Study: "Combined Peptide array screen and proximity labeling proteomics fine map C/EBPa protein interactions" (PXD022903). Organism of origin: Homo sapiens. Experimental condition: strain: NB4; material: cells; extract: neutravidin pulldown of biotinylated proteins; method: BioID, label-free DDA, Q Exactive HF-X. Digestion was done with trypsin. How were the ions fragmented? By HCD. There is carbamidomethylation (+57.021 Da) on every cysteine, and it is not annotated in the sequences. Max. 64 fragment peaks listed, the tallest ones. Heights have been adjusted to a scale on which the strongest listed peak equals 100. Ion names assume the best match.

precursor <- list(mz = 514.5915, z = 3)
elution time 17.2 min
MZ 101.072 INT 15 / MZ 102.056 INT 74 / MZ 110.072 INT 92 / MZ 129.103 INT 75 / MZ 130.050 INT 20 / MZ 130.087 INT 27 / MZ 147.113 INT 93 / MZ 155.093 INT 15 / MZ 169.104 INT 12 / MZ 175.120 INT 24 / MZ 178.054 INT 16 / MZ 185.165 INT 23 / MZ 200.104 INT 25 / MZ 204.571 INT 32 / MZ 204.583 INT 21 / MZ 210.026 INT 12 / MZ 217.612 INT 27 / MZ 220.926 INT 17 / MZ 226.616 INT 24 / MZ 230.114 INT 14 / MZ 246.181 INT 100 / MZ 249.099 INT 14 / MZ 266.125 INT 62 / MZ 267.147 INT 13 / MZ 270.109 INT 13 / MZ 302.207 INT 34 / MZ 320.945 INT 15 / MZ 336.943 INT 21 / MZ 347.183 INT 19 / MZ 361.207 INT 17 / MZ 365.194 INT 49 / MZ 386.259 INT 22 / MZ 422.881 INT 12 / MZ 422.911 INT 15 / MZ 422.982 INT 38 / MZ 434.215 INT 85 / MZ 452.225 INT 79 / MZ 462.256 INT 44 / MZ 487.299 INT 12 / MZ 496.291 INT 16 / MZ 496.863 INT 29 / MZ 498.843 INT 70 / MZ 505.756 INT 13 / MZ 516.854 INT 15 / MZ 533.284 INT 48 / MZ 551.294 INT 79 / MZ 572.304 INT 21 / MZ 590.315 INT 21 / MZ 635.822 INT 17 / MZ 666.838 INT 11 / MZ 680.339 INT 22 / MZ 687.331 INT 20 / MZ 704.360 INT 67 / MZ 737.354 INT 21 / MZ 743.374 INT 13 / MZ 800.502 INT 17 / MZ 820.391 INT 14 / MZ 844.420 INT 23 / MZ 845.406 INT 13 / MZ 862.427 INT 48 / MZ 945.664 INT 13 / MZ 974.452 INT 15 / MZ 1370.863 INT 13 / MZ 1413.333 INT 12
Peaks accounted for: [(147.113, "y1+ +K"), (246.181, "y2+ +V"), (361.207, "y3+ +D"), (462.256, "y4+ +T"), (590.315, "y5+ +Q"), (704.360, "y6+ +N"), (862.427, "y8+ +GT"), (266.125, "b2+ +HQ"), (365.194, "b3+ +V"), (452.225, "b4+ +S"), (226.616, "b4++"), (551.294, "b5+ +V"), (680.339, "b6+ +E"), (737.354, "b7+ +G"), (129.103, "y1-H2O+"), (130.087, "y1-NH3+"), (572.304, "y5-H2O+"), (687.331, "y6-NH3+"), (844.420, "y8-H2O+"), (845.406, "y8-NH3+"), (974.452, "y9-NH3+"), (249.099, "b2-NH3+"), (347.183, "b3-H2O+"), (434.215, "b4-H2O+"), (217.612, "b4-H2O++"), (533.284, "b5-H2O+"), (267.147, "b5-H2O++"), (820.391, "b8-H2O+"), (230.114, "int QT"), (101.072, "imm(Q)"), (102.056, "imm(E)"), (110.072, "imm(H)")]
ID: HQVSVEGTNQTDVK (0.99)
Mods: none | Elemental formula: C63H104N20O25 | Matched intensity: 68% | Backbone bonds with an ion: 12 of 13 | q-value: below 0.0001 | Taxon: Homo sapiens | Neutral mass: 1540.753 Da | Order not shown by the fragments: H1-Q2